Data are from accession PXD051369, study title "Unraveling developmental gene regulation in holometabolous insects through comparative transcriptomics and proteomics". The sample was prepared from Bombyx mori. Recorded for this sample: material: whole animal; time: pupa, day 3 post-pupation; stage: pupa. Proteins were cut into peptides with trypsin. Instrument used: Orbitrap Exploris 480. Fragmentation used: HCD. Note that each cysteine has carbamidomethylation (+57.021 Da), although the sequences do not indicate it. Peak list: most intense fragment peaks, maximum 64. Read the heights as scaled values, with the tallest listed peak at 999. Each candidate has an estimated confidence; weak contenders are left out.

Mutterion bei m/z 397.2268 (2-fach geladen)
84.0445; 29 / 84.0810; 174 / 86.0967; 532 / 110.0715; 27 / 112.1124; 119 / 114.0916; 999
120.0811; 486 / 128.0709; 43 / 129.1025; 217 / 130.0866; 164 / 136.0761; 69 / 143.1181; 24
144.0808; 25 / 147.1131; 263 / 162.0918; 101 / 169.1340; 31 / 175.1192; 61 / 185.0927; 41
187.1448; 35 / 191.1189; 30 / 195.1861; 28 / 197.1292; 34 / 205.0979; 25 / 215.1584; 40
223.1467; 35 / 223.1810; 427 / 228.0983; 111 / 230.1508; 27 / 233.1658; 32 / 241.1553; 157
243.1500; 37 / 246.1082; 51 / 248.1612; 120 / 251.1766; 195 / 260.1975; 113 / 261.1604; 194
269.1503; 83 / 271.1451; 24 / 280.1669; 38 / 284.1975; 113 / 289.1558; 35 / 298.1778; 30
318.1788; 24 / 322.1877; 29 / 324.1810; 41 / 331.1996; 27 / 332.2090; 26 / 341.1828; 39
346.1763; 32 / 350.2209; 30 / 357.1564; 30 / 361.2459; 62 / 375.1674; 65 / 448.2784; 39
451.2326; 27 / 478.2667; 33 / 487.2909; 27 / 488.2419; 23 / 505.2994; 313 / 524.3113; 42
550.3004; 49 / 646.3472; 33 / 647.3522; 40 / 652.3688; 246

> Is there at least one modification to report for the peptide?
Yes. On the peptide: acetylation on the N-terminus.

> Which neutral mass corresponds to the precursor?
(m/z − 1.00728) × 2 = 792.439 Da.

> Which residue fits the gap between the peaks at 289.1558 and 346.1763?
Peak-to-peak difference 57.0205; matches glycine (G), residue mass 57.0215.

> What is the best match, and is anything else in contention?
(+42.01)-VFGSTIK
Assignment confidence: strong, 90%
Other contenders: nothing close

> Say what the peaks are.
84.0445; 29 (?) / 84.0810; 174 (immonium K-NH3) / 86.0967; 532 (immonium L/I) / 110.0715; 27 (?) / 112.1124; 119 (?) / 114.0916; 999 (a1)
120.0811; 486 (immonium F) / 128.0709; 43 (?) / 129.1025; 217 (y1-H2O) / 130.0866; 164 (y1-NH3) / 136.0761; 69 (?) / 143.1181; 24 (?)
144.0808; 25 (?) / 147.1131; 263 (y1) / 162.0918; 101 (?) / 169.1340; 31 (?) / 175.1192; 61 (?) / 185.0927; 41 (?)
187.1448; 35 (?) / 191.1189; 30 (?) / 195.1861; 28 (?) / 197.1292; 34 (?) / 205.0979; 25 (internal FG) / 215.1584; 40 (?)
223.1467; 35 (?) / 223.1810; 427 (?) / 228.0983; 111 (internal GST-H2O) / 230.1508; 27 (?) / 233.1658; 32 (?) / 241.1553; 157 (?)
243.1500; 37 (?) / 246.1082; 51 (internal GST) / 248.1612; 120 (?) / 251.1766; 195 (?) / 260.1975; 113 (y2) / 261.1604; 194 (a2)
269.1503; 83 (?) / 271.1451; 24 (b2-H2O) / 280.1669; 38 (?) / 284.1975; 113 (?) / 289.1558; 35 (b2) / 298.1778; 30 (?)
318.1788; 24 (a3) / 322.1877; 29 (?) / 324.1810; 41 (?) / 331.1996; 27 (?) / 332.2090; 26 (?) / 341.1828; 39 (?)
346.1763; 32 (b3) / 350.2209; 30 (?) / 357.1564; 30 (?) / 361.2459; 62 (y3) / 375.1674; 65 (?) / 448.2784; 39 (y4)
451.2326; 27 (?) / 478.2667; 33 (?) / 487.2909; 27 (y5-H2O) / 488.2419; 23 (?) / 505.2994; 313 (y5) / 524.3113; 42 (?)
550.3004; 49 (?) / 646.3472; 33 (?) / 647.3522; 40 (?) / 652.3688; 246 (y6)

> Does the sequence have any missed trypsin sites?
The peptide contains none.

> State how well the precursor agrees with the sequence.
Theoretical m/z = 397.2264, thus error = +1.1 ppm.

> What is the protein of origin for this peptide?
T-complex protein 1 subunit beta (Q2F6C2), residues 252 to 258.

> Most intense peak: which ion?
Ion: a1. m/z: 114.0916. Corresponds to the first residue (V), charge 1+, minus CO.